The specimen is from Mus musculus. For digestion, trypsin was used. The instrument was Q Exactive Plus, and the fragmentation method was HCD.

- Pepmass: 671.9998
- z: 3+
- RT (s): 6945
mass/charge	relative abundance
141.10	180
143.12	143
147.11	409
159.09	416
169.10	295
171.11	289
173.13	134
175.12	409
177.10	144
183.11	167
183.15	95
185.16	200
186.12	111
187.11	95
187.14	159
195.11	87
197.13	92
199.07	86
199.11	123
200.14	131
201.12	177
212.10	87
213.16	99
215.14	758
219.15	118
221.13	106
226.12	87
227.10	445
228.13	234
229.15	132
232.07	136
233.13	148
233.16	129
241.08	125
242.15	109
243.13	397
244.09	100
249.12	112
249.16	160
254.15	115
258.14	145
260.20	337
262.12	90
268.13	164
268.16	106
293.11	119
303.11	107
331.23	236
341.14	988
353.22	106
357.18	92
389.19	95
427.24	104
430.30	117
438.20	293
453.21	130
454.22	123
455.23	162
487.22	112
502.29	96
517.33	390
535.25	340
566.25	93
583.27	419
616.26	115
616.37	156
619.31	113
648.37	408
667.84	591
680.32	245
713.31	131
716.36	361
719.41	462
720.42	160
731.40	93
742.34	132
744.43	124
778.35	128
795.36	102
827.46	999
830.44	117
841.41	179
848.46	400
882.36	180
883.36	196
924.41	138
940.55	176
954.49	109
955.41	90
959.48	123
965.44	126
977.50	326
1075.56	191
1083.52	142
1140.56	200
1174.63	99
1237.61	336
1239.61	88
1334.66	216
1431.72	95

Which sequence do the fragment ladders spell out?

The precursor has m/z 671.9998 and charge 3+, which gives a neutral mass of 2012.978 Da.

We read the y series from the C-terminus, starting from water plus a proton (19.018):
y1 147.11: +128.09 = K
y2 260.20: +113.09 = L/I
y3 331.23: +71.03 = A
y4 430.30: +99.07 = V
y5 517.33: +87.03 = S
y6 648.37: +131.04 = M
y7 719.41: +71.04 = A
y8 848.46: +129.05 = E
y9 977.50: +129.04 = E
y10 1140.56: +163.06 = Y
y11 1237.61: +97.05 = P
y12 1334.66: +97.05 = P
y13 1431.72: +97.06 = P
Delta mass, final y ion to intact peptide (MH+): 582.26 = residues left unassigned

b ions: N-terminus first, starting mass one proton (1.007):
b2 243.13: +242.12 = a gap that fits E + L/I, or K + N (order open)
b ion 583.27: +340.14 = residues left unassigned
b ion 680.32: +97.05 = P

That gives [gap 242.12][gap 340.14]PPPYEEAMSVALK; these steps do not settle the rest. Mass does not tell L from I, so L stands for either.

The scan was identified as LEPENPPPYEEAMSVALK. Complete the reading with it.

The gap of 242.12 is LE, calculated 242.127.
The gap of 340.14 is PEN, calculated 340.138.
Peptide mass: 2012.976 Da (calculated).

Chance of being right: 0.99
Explained peaks: y1 at 147.11 | a2 at 215.14 | b2 at 243.13 | internal SVA at 258.14 | y2 at 260.20 | y3 at 331.23 | internal PEN at 341.14 | internal AMSV at 389.19 | y4 at 430.30 | internal PENP at 438.20 | internal PPPY at 455.23 | internal PPYE at 487.22 | y5 at 517.33 | internal PENPP at 535.25 | b5-NH3 at 566.25 | b5 at 583.27 | internal PPYEE at 616.26 | y11++ at 619.31 | y6 at 648.37 | y12++ at 667.84 | b6 at 680.32 | internal PPPYEE at 713.31 | y13++ at 716.36 | y7 at 719.41 | y8-H2O at 830.44 | y8 at 848.46 | y9-H2O at 959.48 | y9 at 977.50 | y10 at 1140.56 | y11 at 1237.61 | y12 at 1334.66 | y13 at 1431.72